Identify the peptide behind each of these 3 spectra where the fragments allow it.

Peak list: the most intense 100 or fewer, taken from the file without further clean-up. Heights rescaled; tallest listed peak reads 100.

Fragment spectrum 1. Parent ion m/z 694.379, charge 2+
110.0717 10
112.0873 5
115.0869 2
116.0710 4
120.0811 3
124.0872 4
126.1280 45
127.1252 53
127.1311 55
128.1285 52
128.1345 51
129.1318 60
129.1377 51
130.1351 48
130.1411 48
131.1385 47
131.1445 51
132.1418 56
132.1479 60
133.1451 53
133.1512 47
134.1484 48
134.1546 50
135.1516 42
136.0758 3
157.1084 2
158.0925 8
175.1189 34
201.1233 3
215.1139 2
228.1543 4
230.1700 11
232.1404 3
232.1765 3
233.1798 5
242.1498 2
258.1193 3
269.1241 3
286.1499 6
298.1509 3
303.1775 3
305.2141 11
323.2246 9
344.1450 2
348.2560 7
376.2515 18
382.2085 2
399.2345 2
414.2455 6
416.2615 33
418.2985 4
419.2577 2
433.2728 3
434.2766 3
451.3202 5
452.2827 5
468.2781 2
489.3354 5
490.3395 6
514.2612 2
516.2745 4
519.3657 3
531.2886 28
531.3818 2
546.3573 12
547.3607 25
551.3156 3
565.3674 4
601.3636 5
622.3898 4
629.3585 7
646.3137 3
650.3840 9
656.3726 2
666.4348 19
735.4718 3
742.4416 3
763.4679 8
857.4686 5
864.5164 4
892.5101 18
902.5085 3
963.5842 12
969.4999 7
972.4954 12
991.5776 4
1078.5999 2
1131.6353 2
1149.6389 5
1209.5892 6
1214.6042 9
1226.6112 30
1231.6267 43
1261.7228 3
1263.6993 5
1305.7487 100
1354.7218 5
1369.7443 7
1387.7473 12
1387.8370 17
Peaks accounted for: R-NH3 immonium at 112.0873, tag reporter at 126.1280, tag reporter at 127.1252, tag reporter at 127.1311, tag reporter at 128.1285, tag reporter at 128.1345, tag reporter at 129.1318, tag reporter at 129.1377, tag reporter at 130.1351, tag reporter at 130.1411, tag reporter at 131.1385, tag reporter at 131.1445, tag reporter at 132.1418, tag reporter at 132.1479, tag reporter at 133.1451, tag reporter at 133.1512, tag reporter at 134.1484, tag reporter at 134.1546, tag reporter at 135.1516, y1-H2O at 157.1084, y1-NH3 at 158.0925, y1 at 175.1189, y2-NH3 at 286.1499, y2 at 303.1775, whole tag at 305.2141, internal LDD at 344.1450, y3-NH3 at 399.2345, y3 at 416.2615, y4-NH3 at 514.2612, b2 at 516.2745, y4 at 531.2886, a3 at 601.3636, b3 at 629.3585, y5 at 646.3137, b4 at 742.4416, b5 at 857.4686, y8-NH3 at 969.4999, b6 at 972.4954, precursor at 1387.7473
Peptide candidates:
1) [TMTpro]-D[Dehydrated]NLLDDLQR (fairly high)
Explained intensity: 68%
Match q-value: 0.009
Source protein: Desmin (DES, P17661)
Stretches of unproven order: D1-N2

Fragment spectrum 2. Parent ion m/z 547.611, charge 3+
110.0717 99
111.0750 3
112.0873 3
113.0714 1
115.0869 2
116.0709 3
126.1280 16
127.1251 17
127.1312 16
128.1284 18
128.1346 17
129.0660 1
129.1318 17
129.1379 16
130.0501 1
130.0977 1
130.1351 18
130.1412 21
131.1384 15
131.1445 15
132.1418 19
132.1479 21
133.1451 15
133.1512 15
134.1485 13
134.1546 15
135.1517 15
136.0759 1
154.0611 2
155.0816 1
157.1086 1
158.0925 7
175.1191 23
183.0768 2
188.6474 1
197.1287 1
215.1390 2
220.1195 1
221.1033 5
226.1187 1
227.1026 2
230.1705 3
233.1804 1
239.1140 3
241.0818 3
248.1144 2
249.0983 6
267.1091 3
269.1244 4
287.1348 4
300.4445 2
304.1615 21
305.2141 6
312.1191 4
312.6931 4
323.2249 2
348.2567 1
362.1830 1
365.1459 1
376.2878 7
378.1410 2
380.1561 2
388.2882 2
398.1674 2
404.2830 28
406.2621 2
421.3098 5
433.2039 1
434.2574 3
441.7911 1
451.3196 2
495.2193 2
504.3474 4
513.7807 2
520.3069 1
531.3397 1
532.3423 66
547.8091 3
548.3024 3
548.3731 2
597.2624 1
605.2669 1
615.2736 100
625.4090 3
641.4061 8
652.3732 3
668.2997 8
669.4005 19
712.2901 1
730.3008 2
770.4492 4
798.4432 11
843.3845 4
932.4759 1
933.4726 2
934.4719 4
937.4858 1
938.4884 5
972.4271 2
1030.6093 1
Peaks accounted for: H immonium at 110.0717, H immonium iso1 at 111.0750, R-NH3 immonium at 112.0873, tag reporter at 126.1280, tag reporter at 127.1251, tag reporter at 127.1312, tag reporter at 128.1284, tag reporter at 128.1346, tag reporter at 129.1318, tag reporter at 129.1379, tag reporter at 130.1351, tag reporter at 130.1412, tag reporter at 131.1384, tag reporter at 131.1445, tag reporter at 132.1418, tag reporter at 132.1479, tag reporter at 133.1451, tag reporter at 133.1512, tag reporter at 134.1485, tag reporter at 134.1546, tag reporter at 135.1517, internal E[Dehydrated]A-CO at 155.0816, y1-H2O at 157.1086, y1-NH3 at 158.0925, y1 at 175.1191, internal E[Dehydrated]A at 183.0768, internal HE-CO at 239.1140, internal HE-H2O at 249.0983, internal HE at 267.1091, y2-NH3 at 287.1348, y2 at 304.1615, whole tag at 305.2141, internal E[Dehydrated]AE at 312.1191, a1 at 376.2878, b1 at 404.2830, y3 at 433.2039, internal HELD at 495.2193, a2 at 504.3474, b6++ at 513.7807, b2 at 532.3423, y5-H2O at 597.2624, y5 at 615.2736, a3 at 641.4061, b3-NH3 at 652.3732, b3 at 669.4005, y6-H2O at 712.2901, y6 at 730.3008, a4 at 770.4492, b4 at 798.4432, y7 at 843.3845, y8 at 972.4271
Peptide candidates:
1) [TMTpro]-VQHELDE[Dehydrated]AEER (medium)
2) [TMTpro]-VQHELDEAE[Dehydrated]ER (very low)
The doubt is over which residue is modified.

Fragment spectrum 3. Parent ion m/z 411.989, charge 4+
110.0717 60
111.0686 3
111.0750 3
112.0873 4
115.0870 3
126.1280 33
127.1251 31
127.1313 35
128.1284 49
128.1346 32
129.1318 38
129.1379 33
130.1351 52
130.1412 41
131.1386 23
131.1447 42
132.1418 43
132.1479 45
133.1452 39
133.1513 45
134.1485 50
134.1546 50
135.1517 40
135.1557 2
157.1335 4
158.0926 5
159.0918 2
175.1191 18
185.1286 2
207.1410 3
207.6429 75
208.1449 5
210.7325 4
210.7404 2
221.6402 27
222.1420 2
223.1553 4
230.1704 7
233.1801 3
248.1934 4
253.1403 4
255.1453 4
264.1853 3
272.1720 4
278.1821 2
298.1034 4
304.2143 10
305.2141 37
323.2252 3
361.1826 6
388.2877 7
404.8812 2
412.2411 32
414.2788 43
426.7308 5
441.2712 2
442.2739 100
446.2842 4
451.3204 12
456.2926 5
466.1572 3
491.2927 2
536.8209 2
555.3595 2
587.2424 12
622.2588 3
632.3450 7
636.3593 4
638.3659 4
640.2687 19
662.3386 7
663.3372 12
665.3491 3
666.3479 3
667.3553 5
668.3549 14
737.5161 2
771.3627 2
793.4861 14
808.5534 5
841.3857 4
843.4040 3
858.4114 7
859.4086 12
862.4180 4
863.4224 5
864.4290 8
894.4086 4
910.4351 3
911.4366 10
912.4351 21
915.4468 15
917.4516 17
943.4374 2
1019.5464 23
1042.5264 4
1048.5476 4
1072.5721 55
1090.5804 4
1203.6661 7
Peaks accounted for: H immonium at 110.0717, H immonium iso1 at 111.0750, R-NH3 immonium at 112.0873, tag reporter at 126.1280, tag reporter at 127.1251, tag reporter at 127.1313, tag reporter at 128.1284, tag reporter at 128.1346, tag reporter at 129.1318, tag reporter at 129.1379, tag reporter at 130.1351, tag reporter at 130.1412, tag reporter at 131.1386, tag reporter at 131.1447, tag reporter at 132.1418, tag reporter at 132.1479, tag reporter at 133.1452, tag reporter at 133.1513, tag reporter at 134.1485, tag reporter at 134.1546, tag reporter at 135.1517, tag reporter at 135.1557, internal IA-CO at 157.1335, internal IA at 185.1286, b1++ at 221.6402, b1++ iso1 at 222.1420, b2++ at 278.1821, internal AED[Dehydrated] at 298.1034, y2++ at 304.2143, whole tag at 305.2141, a1 at 414.2788, b5++ at 426.7308, b1 at 442.2739, y1 at 451.3204, b2 at 555.3595, y4 at 793.4861, y6 at 1019.5464, y7-H2O at 1072.5721, y7 at 1090.5804, y8 at 1203.6661
Peptide candidates:
1) [TMTpro]-HIAED[Dehydrated]ADRK[TMTpro] (low)
2) [TMTpro]-HIAE[Dehydrated]DADRK[TMTpro] (very low)
The doubt is over which residue is modified.
Source protein: Tropomyosin alpha-1 chain (TPM1, P09493)

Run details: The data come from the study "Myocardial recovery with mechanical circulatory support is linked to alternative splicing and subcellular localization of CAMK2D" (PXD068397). Taxonomy: Homo sapiens. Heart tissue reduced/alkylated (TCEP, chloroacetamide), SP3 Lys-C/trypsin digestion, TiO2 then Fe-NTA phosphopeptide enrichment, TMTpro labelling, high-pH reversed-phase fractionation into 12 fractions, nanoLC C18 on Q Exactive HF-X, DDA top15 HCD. Protease for the digest: trypsin. MS instrument: Q Exactive HF-X. Processing: isotope clusters collapsed and converted to charge 1; other peaks left as measured.